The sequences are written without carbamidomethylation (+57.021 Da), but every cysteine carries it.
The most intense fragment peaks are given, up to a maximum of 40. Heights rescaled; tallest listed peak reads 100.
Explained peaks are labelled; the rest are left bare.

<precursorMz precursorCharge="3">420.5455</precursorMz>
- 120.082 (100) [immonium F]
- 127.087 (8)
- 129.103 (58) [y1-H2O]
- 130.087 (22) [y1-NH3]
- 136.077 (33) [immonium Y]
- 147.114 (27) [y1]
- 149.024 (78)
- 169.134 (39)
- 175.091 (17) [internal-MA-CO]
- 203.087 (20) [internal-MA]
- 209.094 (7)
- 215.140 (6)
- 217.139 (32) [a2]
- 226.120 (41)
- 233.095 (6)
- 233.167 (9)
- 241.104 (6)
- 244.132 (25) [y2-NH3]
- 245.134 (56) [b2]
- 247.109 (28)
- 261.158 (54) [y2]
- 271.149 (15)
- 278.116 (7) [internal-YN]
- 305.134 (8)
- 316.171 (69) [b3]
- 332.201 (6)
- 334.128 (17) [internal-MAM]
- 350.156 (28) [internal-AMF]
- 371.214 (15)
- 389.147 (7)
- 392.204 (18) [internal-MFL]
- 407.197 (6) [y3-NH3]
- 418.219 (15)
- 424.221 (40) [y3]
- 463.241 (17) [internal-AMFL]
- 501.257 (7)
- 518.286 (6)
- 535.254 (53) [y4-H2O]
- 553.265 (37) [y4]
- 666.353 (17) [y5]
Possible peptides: {"LMAMFLEYNK": "near certain, 99%"}
Precursor error: +4.5 ppm; Matched intensity: 71%; Bond coverage: 7 of 9; Source protein: ER degradation-enhancing alpha-mannosidase-like protein 2 (EDEM2, Q9BV94); Position in protein: 276-285; Observed mass: 1258.615 Da

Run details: Material from Homo sapiens was analysed. The peptides result from digestion with trypsin. The technique used to fragment the peptides was HCD.